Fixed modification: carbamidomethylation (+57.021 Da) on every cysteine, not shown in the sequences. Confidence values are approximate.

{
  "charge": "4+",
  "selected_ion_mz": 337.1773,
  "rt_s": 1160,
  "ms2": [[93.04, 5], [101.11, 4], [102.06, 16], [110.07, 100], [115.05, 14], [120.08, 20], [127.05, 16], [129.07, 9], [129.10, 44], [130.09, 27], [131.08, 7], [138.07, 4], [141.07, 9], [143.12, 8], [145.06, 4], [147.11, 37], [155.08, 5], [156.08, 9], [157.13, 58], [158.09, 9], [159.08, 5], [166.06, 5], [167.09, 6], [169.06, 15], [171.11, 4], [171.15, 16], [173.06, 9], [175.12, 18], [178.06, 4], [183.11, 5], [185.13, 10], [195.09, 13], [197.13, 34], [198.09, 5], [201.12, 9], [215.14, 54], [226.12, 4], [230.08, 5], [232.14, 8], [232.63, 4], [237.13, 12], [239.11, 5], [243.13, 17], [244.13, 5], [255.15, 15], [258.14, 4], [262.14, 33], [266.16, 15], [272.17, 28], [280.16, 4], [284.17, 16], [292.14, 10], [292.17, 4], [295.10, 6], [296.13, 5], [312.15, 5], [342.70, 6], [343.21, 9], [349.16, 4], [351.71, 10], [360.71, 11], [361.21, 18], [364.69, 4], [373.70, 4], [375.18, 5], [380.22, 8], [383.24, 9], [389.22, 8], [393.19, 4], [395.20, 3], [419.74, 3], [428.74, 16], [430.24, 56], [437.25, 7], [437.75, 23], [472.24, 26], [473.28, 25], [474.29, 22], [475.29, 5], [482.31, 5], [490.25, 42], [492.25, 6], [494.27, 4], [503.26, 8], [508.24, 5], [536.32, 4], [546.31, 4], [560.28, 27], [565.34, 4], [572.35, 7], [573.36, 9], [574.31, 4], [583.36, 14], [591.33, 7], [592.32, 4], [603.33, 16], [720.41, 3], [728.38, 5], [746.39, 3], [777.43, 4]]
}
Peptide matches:
1. LEGGDPGHTVVHK, 0.99
Modifications: none
Calculated mass: 1344.6786 Da
Share of listed intensity explained: 38%
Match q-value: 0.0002
From protein: UspA domain-containing protein (MEDL_44993, A0A8S3TPE3)
Precursor neutral mass: 1344.680 Da
Order taken from the database: L1-E2, G3-D5
Peak identities: 147.11 (y1) | 284.17 (y2) | 383.24 (y3) | 482.31 (y4) | 583.36 (y5) | 720.41 (y6) | 360.71 (y6++) | 777.43 (y7) | 389.22 (y7++) | 437.75 (y8++) | 292.17 (y8+++) | 243.13 (b2) | 129.10 (y1-H2O) | 130.09 (y1-NH3) | 266.16 (y2-H2O) | 565.34 (y5-H2O) | 351.71 (y6-H2O++) | 380.22 (y7-H2O++) | 428.74 (y8-H2O++) | 215.14 (a2) | 230.08 (internal-GGD) | 292.14 (internal-PGH) | 296.13 (internal-GHT) | 393.19 (internal-PGHT) | 395.20 (internal-GHTV) | 437.25 (internal-HTVV) | 591.33 (internal-PGHTVV) | 101.11 (imm. K) | 102.06 (imm. E) | 110.07 (imm. H)

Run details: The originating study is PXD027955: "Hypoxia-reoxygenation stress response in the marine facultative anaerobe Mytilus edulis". The sample comes from Mytilus edulis. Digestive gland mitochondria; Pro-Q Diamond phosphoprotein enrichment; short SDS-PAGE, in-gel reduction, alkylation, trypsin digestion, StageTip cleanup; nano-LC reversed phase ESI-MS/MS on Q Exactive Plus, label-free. Digestion enzyme: trypsin.